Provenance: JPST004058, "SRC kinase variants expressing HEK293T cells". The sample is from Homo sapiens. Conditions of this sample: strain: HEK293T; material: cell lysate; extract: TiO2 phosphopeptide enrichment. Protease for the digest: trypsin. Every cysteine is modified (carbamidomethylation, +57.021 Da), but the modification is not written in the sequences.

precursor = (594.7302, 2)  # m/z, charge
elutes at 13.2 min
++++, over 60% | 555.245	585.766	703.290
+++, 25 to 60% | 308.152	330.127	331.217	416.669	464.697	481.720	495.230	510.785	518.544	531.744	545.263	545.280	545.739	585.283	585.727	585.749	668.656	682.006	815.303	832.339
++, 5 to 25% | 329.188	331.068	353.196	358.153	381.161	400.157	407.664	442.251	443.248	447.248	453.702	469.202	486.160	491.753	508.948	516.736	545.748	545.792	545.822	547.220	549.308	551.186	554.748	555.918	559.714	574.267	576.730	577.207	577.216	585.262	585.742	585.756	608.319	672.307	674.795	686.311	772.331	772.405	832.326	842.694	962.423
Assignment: Y(+79.97)LEY(+79.97)ERR [moderate]
Fragment assignments:
- y(2), 331.22
- y(5)-H2O 2+, 407.66
- y(5) 2+, 416.67
- y(3)-H2O, 442.25
- y(6)-NH3 2+, 464.70
- b(3), 486.16
- precursor-H3PO4 2+, 545.74
- precursor-H2O 2+, 585.73
- y(4), 703.29
- y(5)-NH3, 815.30
- y(5), 832.34